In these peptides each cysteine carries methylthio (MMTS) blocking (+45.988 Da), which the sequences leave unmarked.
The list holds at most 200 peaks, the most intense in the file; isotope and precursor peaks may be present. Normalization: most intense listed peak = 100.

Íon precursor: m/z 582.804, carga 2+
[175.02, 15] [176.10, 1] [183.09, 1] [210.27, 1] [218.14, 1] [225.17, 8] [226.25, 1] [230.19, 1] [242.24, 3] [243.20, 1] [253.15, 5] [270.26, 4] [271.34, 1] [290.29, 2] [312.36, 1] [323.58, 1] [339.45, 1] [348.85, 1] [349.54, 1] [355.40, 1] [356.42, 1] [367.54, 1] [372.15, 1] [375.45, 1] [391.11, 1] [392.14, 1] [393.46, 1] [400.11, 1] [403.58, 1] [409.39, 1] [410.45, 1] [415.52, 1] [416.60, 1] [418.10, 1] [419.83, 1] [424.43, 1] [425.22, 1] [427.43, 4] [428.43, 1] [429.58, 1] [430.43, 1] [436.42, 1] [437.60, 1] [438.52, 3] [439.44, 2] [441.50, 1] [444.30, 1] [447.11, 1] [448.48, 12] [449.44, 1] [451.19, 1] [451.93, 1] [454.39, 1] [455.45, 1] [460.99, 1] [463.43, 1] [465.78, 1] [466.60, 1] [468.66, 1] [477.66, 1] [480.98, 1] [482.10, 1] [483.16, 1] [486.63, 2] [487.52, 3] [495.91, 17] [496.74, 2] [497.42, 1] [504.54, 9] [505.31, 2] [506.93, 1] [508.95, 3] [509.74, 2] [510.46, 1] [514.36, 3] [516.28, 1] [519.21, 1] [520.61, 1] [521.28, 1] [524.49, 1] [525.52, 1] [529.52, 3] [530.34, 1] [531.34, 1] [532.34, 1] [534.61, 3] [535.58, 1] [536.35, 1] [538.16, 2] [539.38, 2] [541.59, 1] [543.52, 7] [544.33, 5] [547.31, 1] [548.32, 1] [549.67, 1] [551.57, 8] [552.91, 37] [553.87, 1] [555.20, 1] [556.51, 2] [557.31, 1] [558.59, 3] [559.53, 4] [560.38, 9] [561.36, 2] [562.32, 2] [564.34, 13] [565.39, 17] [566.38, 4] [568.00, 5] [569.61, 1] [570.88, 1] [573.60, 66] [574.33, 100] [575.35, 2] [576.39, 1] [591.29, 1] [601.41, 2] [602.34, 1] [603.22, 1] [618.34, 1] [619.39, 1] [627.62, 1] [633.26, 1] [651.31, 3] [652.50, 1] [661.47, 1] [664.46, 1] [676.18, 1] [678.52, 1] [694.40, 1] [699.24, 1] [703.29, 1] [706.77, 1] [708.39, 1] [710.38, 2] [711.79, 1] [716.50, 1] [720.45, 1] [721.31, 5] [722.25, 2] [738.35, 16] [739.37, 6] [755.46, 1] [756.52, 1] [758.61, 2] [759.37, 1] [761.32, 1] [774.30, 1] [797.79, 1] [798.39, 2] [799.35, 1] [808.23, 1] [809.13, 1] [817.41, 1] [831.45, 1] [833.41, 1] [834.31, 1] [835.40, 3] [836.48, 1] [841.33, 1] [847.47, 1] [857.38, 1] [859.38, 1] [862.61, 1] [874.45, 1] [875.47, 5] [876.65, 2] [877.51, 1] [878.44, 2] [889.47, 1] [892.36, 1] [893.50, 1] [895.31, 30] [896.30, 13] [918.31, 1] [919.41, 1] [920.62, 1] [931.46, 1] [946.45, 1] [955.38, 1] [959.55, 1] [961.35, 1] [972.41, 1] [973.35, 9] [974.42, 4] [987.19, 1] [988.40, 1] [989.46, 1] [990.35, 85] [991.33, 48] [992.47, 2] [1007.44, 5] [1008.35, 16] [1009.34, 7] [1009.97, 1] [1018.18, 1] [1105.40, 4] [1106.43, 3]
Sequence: RIPFSHHDR (99%)
Theoretical neutral mass: 1163.5948 Da; Explained intensity: 51%; Bonds covered: 7 of 8; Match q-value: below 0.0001; Observed mass: 1163.593 Da
Peak labels: 175.02 is y1, 564.34 is y4, 651.31 is y5, 895.31 is y7, 448.48 is y7 2+, 1008.35 is y8, 504.54 is y8 2+, 514.36 is b4, 738.35 is b6, 875.47 is b7, 990.35 is b8, 253.15 is b2-NH3, 721.31 is b6-NH3, 973.35 is b8-NH3, 242.24 is a2, 495.91 is b8 2+ or y8-H2O 2+, 573.60 is precursor-H2O 2+, 652.50 is y5 isotope, 722.25 is b6-NH3 isotope, 739.37 is b6 isotope, 876.65 is b7 isotope, 896.30 is y7 isotope, 974.42 is b8-NH3 isotope, 991.33 is b8 isotope, 1009.34 is y8 isotope

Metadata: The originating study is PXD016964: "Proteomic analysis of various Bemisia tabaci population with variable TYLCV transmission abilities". Organism(s): Bemisia tabaci. Conditions of this sample: material: whole adult insects; medium: cotton seedlings. Digestion was done with trypsin. The data come from LTQ Orbitrap Velos. Fragment m/z values are accurate only to about 0.5.